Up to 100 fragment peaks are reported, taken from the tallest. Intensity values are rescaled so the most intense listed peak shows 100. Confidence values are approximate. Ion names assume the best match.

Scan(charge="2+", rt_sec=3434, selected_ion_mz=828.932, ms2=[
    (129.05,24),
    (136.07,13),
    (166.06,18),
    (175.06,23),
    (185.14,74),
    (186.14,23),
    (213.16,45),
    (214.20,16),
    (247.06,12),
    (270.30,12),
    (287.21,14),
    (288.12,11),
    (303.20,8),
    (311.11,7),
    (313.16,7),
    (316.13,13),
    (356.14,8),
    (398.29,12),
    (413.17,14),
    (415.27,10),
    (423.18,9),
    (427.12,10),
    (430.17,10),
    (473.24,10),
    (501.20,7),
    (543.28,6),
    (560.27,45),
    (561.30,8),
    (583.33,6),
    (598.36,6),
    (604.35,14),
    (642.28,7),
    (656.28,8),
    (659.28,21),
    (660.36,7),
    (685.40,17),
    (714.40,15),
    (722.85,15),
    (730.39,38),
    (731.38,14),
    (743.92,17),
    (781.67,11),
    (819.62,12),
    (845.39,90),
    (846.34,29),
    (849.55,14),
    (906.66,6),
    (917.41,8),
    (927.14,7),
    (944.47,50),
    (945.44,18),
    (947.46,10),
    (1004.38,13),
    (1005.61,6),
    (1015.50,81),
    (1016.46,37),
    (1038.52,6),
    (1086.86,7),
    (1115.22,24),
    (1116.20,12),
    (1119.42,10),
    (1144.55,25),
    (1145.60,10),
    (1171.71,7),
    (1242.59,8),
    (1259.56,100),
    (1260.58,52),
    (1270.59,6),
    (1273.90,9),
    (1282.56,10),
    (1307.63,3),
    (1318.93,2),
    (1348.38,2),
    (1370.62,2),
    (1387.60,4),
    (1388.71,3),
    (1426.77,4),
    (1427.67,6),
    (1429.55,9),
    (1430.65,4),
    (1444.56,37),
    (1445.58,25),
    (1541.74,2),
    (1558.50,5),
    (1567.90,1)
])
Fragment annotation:
y1 175.06
y2 288.12
y4 473.24
y5 560.27
y6 659.28
y7 730.39
y8 845.39
y8 2+ 423.18
y9 944.47
y10 1015.50
y11 1144.55
y12 1259.56
y13 1387.60
y14 1444.56
y14 2+ 722.85
b2 213.16
b4 398.29
y5-NH3 543.28
y12-NH3 1242.59
y13-NH3 1370.62
y14-H2O 1426.77
y14-NH3 1427.67
a2 185.14
a13 1270.59
a7 or y13-H2O 2+ 685.40
y5 M+1 561.30
y6 M+1 660.36
y7 M+1 731.38
y8 M+1 846.34
y9 M+1 945.44
y10 M+1 1016.46
y11 M+1 1145.60
y12 M+1 1260.58
y13 M+1 1388.71
y14 M+1 1445.58
Sequences that fit:
- VIGQN[Deamidated]EAVDAVSNAIR 0.98
Modified residues: deamidation on N5 | Molecular formula: C69H117N21O26 | Intensity explained: 65% | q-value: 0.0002 | Order not fixed by the main ion series: V1-I2, N13-A14

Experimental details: Proteins were digested with trypsin. The peptide ions were fragmented by HCD; the mass spectrometer was Orbitrap Fusion. Low-resolution MS/MS; allow 0.5 m/z on fragment masses.